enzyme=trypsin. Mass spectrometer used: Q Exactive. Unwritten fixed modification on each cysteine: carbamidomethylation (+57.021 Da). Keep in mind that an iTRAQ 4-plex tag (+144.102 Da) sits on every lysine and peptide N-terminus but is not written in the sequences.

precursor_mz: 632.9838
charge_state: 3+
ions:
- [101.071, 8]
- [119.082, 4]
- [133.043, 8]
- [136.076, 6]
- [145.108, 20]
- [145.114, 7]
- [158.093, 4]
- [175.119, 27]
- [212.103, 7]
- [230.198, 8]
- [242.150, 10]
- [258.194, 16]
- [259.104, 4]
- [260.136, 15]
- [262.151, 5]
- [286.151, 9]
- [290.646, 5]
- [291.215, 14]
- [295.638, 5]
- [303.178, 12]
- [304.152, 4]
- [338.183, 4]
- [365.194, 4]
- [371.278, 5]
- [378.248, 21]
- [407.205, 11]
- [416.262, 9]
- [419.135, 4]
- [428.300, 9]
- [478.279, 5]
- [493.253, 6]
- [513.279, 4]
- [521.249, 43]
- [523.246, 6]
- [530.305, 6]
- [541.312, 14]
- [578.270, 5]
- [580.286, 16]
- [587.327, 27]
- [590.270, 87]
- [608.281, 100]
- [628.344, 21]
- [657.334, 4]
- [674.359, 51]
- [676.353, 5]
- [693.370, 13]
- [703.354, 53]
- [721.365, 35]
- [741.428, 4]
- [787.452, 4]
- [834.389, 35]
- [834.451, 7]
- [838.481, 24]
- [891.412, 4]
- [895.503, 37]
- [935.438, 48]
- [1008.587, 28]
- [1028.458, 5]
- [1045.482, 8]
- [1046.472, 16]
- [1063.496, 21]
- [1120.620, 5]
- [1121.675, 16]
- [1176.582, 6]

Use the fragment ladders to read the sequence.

The precursor sits at m/z 632.9838 with charge 3+, so the neutral mass is 1895.930 Da.

In the y series, reading runs from the C-terminus and begins at water plus a proton (19.018):
y1 175.119: +156.101 = R
y2 303.178: +128.059 = Q
y3 416.262: +113.084 = L/I
y4 530.305: +114.043 = N
y5 587.327: +57.022 = G
y6 674.359: +87.032 = S
y7 834.389: +160.030 = C(+57.02)
y8 935.438: +101.049 = T
y9 1063.496: +128.058 = Q
y10 1176.582: +113.086 = L/I
Step from the final y ion to the whole peptide (MH+): 720.35 = a stretch that the mass alone does not identify

Series: b; read from: N-terminus; start: a proton (1.007):
b1 260.136: +259.129 = D with the terminal +144.10
b2 407.205: +147.069 = F
b3 521.249: +114.044 = N
b4 608.281: +87.032 = S
b5 721.365: +113.084 = L/I
b6 834.451: +113.086 = L/I

The matched peptide is DFNSIIQTCSGNIQR, calculated mass 1895.928 Da. The steps do not tell L from I, so the letters chosen there are not shown by the ladders.

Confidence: almost certain, 99%
Assigned peaks:
101.071	imm Q
133.043	imm C(cam)
145.108	intact tag
158.093	y(1)-NH3
175.119	y(1)
242.150	internal IQ
259.104	internal SGN
260.136	b(1)
286.151	y(2)-NH3
303.178	y(2)
407.205	b(2)
416.262	y(3)
419.135	internal CSGN
493.253	a(3)
513.279	y(4)-NH3
521.249	b(3)
523.246	y(9)-H2O²⁺
530.305	y(4)
580.286	y(10)-NH3²⁺
587.327	y(5)
590.270	b(4)-H2O
608.281	b(4)
657.334	y(6)-NH3
674.359	y(6)
693.370	a(5)
703.354	b(5)-H2O
721.365	b(5)
834.389	y(7)
834.451	b(6)
935.438	y(8)
1045.482	y(9)-H2O
1046.472	y(9)-NH3
1063.496	y(9)
1176.582	y(10)